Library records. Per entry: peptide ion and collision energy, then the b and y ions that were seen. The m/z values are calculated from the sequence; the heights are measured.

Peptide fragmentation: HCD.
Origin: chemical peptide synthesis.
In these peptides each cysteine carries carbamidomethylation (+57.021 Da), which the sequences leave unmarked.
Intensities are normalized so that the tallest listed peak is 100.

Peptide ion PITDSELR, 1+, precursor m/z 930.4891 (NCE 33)
175.1190 38 y1
211.1441 8 b2
288.2030 54 y2
312.1918 7 b3
427.2187 15 b4
504.2776 100 y4
514.2507 7 b5
643.2933 15 b6
756.3774 13 b7

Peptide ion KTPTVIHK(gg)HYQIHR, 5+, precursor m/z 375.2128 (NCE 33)
156.5926 5 y2(2+)
175.1190 72 y1
230.1499 16 b2
285.1524 4 y6(3+)
312.1779 58 y2
327.2027 6 b3
358.6956 18 y5(2+)
411.5514 25 y8(3+)
425.2619 70 y3
427.2250 27 y6(2+)
428.2504 8 b4
548.2939 30 y7(2+)
553.3205 64 y4
616.8234 45 y8(2+)
673.3654 16 y9(2+)
716.3839 86 y5
853.4427 100 y6
1095.5807 12 y7

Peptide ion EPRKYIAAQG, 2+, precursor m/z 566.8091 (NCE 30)
204.0979 39 y2
275.1350 16 y3
346.1721 6 y4
383.2037 2 b3
429.7452 3 b7(2+)
459.2562 4 y5
465.2638 20 b8(2+)
502.2878 100 y9(2+)
511.2987 5 b4
529.2931 17 b9(2+)
674.3621 4 b5
787.4461 20 b6
858.4832 31 b7
929.5203 41 b8

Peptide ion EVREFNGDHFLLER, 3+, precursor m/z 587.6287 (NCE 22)
175.1190 25 y1
304.1616 4 y2
407.7321 72 y6(2+)
417.2456 19 y3
465.2456 5 y7(2+)
474.2145 3 b8(2+)
493.7563 6 y8(2+)
530.3297 59 y4
542.7440 100 b9(2+)
550.7778 4 y9(2+)
616.2782 57 b10(2+)
624.3120 9 y10(2+)
661.3304 3 b5
672.8202 27 b11(2+)
677.3981 67 y5
688.8333 6 y11(2+)
729.3622 13 b12(2+)
775.3734 3 b6
793.8835 34 b13(2+)
814.4570 8 y6
832.3948 4 b7
947.4218 37 b8
1084.4806 4 b9

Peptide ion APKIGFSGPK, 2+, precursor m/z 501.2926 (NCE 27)
147.1128 1 y1
169.0972 16 b2
244.1656 4 y2
297.1921 15 b3
301.1870 3 y3
388.2191 3 y4
410.2762 16 b4
417.2476 53 y8(2+)
465.7740 100 y9(2+)
467.2976 2 b5
535.2875 3 y5
592.3090 49 y6
614.3661 1 b6
705.3930 60 y7
758.4196 2 b8
833.4880 36 y8
930.5407 4 y9

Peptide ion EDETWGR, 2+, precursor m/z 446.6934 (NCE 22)
175.1190 5 y1
232.1404 100 y2
245.0768 11 b2
260.1373 9 y4(2+)
324.6586 3 y5(2+)
374.1194 3 b3
382.1721 1 y6(2+)
418.2197 92 y3
475.1671 1 b4
519.2674 54 y4
648.3100 28 y5
763.3369 7 y6